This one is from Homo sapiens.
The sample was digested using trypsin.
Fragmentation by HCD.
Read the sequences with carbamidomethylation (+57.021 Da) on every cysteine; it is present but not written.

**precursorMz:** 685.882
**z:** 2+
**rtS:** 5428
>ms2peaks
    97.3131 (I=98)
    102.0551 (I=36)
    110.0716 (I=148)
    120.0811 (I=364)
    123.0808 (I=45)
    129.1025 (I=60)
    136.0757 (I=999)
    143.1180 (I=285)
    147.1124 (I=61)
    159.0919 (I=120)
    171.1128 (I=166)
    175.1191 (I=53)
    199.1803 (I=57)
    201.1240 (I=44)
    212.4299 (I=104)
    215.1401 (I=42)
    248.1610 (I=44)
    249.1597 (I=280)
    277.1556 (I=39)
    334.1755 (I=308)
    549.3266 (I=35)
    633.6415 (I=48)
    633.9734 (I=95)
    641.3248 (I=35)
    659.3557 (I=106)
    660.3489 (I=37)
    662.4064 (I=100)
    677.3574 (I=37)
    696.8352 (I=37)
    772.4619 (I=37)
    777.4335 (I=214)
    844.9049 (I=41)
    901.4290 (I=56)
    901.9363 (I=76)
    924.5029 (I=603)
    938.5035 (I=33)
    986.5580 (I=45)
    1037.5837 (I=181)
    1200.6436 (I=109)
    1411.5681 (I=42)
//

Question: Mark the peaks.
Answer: [(147.1124, "y1"), (248.1610, "y2"), (549.3266, "y5"), (662.4064, "y6"), (777.4335, "y7"), (924.5029, "y8"), (1037.5837, "y9"), (1200.6436, "y10"), (171.1128, "b2"), (334.1755, "b3"), (129.1025, "y1-H2O"), (143.1180, "a2"), (201.1240, "SL internal"), (215.1401, "LT internal"), (249.1597, "LY-CO internal"), (277.1556, "LY internal"), (120.0811, "immonium F"), (136.0757, "immonium Y")]

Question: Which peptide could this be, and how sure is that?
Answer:
1) GLYIFN(deam)LTSLTK, probability 99%

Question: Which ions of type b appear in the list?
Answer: b2 and b3.

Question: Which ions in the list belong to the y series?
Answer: y1, y2, y5, y6, y7, y8, y9 and y10.

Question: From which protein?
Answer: Bone morphogenetic protein 3 (BMP3, P12645), residues 112 to 123.